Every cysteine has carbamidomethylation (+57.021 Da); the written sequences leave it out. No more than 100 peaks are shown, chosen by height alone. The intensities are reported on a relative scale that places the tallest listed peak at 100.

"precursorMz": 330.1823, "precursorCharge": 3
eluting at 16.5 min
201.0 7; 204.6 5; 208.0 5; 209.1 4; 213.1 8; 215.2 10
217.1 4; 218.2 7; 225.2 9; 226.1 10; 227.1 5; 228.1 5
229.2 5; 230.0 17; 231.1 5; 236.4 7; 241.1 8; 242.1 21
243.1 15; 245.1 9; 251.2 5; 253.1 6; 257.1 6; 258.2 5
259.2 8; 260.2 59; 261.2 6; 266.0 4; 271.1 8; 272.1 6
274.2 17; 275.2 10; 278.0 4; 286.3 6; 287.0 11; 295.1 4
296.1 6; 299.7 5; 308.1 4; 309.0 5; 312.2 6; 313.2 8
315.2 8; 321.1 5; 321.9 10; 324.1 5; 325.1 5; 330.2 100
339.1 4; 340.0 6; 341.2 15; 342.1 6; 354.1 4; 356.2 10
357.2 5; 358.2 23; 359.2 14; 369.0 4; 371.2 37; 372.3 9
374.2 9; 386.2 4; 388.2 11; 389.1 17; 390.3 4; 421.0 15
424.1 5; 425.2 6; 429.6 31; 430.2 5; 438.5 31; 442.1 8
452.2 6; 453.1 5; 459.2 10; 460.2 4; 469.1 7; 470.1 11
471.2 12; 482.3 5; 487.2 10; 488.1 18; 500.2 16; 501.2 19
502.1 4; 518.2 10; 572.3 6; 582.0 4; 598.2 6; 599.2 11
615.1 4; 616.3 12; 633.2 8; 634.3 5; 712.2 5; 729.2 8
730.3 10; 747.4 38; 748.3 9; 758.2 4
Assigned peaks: 260.2 (y2), 389.1 (y3), 518.2 (y4), 633.2 (y5), 747.4 (y6), 374.2 (y6^2), 438.5 (y7^2), 242.1 (b2), 356.2 (b3), 471.2 (b4), 339.1 (b3-17), 634.3 (y5 M+1), 748.3 (y6 M+1)
Candidate peptides:
- IKNDEELK | 99%
PTMs: none
Elemental formula: C42H73N11O16
Monoisotopic mass: 987.5237 Da
Explained intensity: 22%
Bond coverage: 6 of 7
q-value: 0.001
Protein: Arginase (rocF, P39138)
Location: 57-64
Taxon: Bacillus subtilis

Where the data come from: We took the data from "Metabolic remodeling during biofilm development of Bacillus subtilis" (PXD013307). The biological material was derived from Bacillus subtilis subsp. subtilis NCIB 3610 = ATCC 6051 = DSM 10. Conditions of this sample: strain: NCIB 3610; material: pellicle biofilm cells; time: 32 h. The peptides result from digestion with trypsin. Tandem mass spectra were obtained by HCD. Low-resolution MS/MS; allow 0.5 m/z on fragment masses.